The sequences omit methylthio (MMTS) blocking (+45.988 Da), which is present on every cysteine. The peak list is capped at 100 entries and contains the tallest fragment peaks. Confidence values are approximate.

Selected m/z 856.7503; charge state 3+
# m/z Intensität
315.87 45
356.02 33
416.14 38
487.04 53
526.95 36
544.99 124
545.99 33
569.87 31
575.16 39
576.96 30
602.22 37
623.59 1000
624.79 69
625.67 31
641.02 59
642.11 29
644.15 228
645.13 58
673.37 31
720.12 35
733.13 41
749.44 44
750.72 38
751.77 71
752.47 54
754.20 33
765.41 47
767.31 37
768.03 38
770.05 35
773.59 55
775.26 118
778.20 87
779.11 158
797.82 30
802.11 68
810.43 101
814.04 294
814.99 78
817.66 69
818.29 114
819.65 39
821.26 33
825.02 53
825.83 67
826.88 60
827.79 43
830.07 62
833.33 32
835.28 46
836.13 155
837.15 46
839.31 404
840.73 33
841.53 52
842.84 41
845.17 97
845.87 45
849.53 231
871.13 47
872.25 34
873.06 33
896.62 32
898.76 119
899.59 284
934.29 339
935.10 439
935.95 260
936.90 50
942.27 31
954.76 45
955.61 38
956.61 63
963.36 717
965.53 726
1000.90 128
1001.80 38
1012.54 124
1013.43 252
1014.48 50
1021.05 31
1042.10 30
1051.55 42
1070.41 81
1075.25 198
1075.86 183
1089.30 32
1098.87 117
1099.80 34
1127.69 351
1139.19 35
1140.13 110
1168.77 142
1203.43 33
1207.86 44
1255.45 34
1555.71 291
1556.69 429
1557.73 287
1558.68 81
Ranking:
1. [Acetyl]-SDAGGDVQVAPAAVAQGPM[Oxidation]DKEGALR	0.98
Modified residues: acetylation on the N-terminus and oxidation on M19 | Formula: C106H174N32O40S | Error: +0.2 ppm | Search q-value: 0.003 | Source protein: Small ribosomal subunit protein eS12 (rps-12, P49196) | Residues: 2-27 | Species: Caenorhabditis elegans
Peak identities: y(4) (416.14), y(6) (673.37), y(8) (935.10), y(15)^2+ (765.41), y(16)^2+ (814.04), y(17)^2+ (849.53), y(18)^2+ (898.76), y(19)^2+ (963.36), y(21)^2+ (1070.41), y(22)^2+ (1098.87), y(24)^3+ (775.26), b(3) (315.87), b(7) (644.15), b(9) (871.13), b(10) (942.27), b(8)-H2O (754.20), b(6) or y(5) (544.99), y(20)^2+ or b(21)^2+ (1012.54), b(7) isotope (645.13), y(8) isotope (935.95)

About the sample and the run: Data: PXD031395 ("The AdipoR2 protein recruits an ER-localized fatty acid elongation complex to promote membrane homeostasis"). Species listed for the study: Caenorhabditis elegans and Homo sapiens. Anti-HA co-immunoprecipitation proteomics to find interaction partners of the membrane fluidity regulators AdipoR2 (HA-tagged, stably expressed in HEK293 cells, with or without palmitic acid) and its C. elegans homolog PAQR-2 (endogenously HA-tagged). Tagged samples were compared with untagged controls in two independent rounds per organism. Conditions of this sample: material: whole worms; extract: anti-HA immunoprecipitate; method: Orbitrap Fusion, CID ion trap. The digestion used trypsin. The method of fragmentation was CID. The fragment scans are low resolution (about ±0.5 m/z).